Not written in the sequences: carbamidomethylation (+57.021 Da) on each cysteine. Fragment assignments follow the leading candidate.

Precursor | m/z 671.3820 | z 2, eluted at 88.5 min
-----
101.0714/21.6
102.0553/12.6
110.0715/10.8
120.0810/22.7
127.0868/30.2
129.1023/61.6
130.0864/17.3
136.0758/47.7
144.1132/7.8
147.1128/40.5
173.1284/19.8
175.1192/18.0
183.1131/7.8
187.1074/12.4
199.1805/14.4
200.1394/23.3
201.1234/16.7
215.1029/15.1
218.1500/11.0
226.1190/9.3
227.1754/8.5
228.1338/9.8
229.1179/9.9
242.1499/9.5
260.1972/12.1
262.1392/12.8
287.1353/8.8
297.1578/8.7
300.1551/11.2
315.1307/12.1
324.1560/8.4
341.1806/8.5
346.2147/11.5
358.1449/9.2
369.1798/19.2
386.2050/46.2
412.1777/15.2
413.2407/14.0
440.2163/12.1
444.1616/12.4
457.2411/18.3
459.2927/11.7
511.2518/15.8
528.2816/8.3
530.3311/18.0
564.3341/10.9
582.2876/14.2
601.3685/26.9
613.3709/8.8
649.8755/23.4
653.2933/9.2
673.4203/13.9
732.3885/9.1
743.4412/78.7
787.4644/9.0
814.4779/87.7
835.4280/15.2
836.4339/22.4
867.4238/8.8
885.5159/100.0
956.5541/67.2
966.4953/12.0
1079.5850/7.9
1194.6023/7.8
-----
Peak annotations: y1 +K (147.1128), y2 +A (218.1500), y4 +LQ (459.2927), y5 +A (530.3311), y6 +A (601.3685), y8 +AA (743.4412), y9 +A (814.4779), y10 +A (885.5159), y11 +A (956.5541), b3 +(+43.01)-VDK (386.2050), b4 +A (457.2411), b5 +A (528.2816), y1-18 (129.1023), y1-17 (130.0864), y2-18 (200.1394), y2-17 (201.1234), b3-17 (369.1798), b4-17 (440.2163), b5-17 (511.2518), b6-17 (582.2876), int. LQ (242.1499), imm(Q) (101.0714)
ID: (+43.01)-VDKAAAAAAALQAK
Conf.: 95%
Close rivals: none in contention
PTMs: carbamylation on the N-terminus; Molecular formula: C57H100N18O19; Precursor mass error: +6.1 ppm; From protein: Large ribosomal subunit protein uL4 (RPL4, P36578); Taxon: Homo sapiens; Observed mass: 1340.749 Da

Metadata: The biological source of the sample is Homo sapiens. Recorded for this sample: material: glioblastoma cell line cells. The method of fragmentation was HCD.